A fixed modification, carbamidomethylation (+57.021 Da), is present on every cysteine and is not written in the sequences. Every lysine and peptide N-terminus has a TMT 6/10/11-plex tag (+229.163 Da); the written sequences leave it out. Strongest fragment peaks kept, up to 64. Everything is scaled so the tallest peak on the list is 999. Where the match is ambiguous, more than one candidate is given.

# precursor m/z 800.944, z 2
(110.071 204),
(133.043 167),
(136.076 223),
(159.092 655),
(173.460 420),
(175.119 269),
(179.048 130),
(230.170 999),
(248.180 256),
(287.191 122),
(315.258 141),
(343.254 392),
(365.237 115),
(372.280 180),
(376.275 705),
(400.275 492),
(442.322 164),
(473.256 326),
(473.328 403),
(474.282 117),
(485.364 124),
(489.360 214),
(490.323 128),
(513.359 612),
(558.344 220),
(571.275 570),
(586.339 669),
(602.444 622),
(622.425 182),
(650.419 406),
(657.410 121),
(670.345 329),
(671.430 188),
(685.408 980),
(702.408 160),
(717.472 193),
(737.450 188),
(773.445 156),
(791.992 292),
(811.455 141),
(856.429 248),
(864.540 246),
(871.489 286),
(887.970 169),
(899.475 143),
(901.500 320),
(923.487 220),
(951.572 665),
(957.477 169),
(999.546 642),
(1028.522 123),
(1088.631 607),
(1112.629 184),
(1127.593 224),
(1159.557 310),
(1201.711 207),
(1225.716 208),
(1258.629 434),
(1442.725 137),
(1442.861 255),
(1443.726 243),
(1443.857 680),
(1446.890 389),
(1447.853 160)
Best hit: LVMEAQPEWLR (prob. 99%)
PTMs: only the fixed ones | Backbone bonds with an ion: 8 of 10 | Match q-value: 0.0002 | Source protein: Protein bicaudal D homolog 2 (BICD2, Q8TD16) | Protein positions: 13-23 | Protein's organism: Homo sapiens
Fragment assignments: imm(W) 159.09, y1 175.12, tag ion 230.17, a1 315.26, b1 343.25, b2 442.32, y3 474.28, y9-H2O^2 571.28, b4 702.41, b5 773.45, y7 899.48, b6 901.50, y8 1028.52, b8 1127.59, y9 1159.56, y10 1258.63
Probable co-eluting peptide: GLLHSFDLLK, 2+, precursor 801.00. Ions: y1 376.28, b2 400.28, y2 489.36, b3 513.36, y3 602.44, b4 650.42, y4 717.47, b5 737.45, y5 864.54, y6 951.57, b7 999.55, y7 1088.63, b8 1112.63, y8 1201.71, b9 1225.72

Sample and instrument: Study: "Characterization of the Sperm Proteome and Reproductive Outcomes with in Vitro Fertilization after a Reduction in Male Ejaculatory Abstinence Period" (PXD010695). The specimen is from Homo sapiens. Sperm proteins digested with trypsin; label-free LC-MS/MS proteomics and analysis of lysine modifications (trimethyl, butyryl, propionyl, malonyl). The sample: material: sperm from semen; clinical group: normal. Peptides were generated by digestion with trypsin. Data were collected with HCD fragmentation on Orbitrap Fusion.